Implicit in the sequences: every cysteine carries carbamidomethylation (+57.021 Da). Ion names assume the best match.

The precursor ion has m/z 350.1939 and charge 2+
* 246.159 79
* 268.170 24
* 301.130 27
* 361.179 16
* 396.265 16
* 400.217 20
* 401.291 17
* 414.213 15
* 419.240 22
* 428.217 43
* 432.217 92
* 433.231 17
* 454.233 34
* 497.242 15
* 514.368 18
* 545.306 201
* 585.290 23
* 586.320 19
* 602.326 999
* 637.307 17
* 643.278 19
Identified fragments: y_2 at 246.159 | b_3 at 268.170 | y_3 at 361.179 | y_4-H2O at 414.213 | y_4 at 432.217 | b_5 at 454.233 | y_5 at 545.306 | y_6-NH3 at 585.290 | y_6 at 602.326
Rank 1: PGLADAR
Confidence: 0.98
Next best: none close
Molecular formula: C29H50N10O10 | Precursor mass error: +3.0 ppm | Explained intensity: 86% | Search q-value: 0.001 | Neutral mass: 698.373 Da | Stretches of unproven order: A6-R7

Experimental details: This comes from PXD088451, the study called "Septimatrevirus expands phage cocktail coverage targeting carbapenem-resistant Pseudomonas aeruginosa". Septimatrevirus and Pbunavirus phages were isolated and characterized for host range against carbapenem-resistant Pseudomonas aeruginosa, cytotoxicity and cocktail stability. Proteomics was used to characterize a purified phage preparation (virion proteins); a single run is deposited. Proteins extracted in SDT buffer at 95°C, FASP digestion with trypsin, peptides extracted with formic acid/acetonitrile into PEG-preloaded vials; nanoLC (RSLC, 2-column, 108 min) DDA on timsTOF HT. The enzyme used for digestion was trypsin. The spectra were recorded on timsTOF HT.